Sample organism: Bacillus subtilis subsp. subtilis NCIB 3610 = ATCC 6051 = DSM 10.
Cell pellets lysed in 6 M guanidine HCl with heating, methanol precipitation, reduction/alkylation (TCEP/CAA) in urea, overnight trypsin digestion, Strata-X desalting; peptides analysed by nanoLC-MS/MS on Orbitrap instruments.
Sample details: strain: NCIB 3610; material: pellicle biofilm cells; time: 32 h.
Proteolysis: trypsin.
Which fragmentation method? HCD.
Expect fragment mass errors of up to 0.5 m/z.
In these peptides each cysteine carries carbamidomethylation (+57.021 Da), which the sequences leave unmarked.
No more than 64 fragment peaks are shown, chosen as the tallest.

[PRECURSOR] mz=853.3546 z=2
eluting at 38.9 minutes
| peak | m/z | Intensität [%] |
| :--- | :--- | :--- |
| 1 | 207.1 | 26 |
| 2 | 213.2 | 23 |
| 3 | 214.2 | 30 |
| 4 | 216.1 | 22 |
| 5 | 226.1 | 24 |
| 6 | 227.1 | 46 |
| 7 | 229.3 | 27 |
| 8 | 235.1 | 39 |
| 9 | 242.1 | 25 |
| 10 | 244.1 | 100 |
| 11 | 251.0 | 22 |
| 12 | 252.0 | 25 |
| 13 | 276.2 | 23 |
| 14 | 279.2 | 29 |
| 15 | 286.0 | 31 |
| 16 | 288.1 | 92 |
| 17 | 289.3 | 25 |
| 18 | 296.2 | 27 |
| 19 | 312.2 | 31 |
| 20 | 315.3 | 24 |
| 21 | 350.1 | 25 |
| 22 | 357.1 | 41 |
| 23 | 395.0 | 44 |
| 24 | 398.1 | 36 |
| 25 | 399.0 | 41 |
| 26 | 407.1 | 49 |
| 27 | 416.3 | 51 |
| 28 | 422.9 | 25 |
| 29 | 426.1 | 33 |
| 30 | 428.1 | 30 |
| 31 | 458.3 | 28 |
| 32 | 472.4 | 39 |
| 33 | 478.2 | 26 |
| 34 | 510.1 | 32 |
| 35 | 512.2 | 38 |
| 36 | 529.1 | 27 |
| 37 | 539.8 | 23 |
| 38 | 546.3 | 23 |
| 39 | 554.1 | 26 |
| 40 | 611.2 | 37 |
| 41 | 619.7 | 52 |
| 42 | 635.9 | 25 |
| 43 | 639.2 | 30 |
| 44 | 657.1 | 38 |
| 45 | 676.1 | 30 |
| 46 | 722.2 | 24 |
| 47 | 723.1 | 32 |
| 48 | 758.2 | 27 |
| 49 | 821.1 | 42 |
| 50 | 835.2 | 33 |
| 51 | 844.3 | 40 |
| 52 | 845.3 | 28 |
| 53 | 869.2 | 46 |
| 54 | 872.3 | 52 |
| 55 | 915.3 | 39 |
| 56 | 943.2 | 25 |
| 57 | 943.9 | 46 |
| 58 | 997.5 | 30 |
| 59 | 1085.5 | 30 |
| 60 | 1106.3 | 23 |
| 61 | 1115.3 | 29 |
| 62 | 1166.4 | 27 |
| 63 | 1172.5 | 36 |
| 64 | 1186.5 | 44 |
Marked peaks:
395.0 → y3+ +TFK
510.1 → y4+ +D
657.1 → y5+ +F
758.2 → y6+ +T
1085.5 → y9+ +AQQ
1172.5 → y10+ +S
288.1 → b3+ +DGD
844.3 → precursor-H2O++
Assignment: DGDMDSAQQTFDTFK 0.99
Formula: C71H104N18O29S | Calculated monoisotopic mass: 1704.6937 Da | Mass error: +0.5 ppm | Taxon: Bacillus subtilis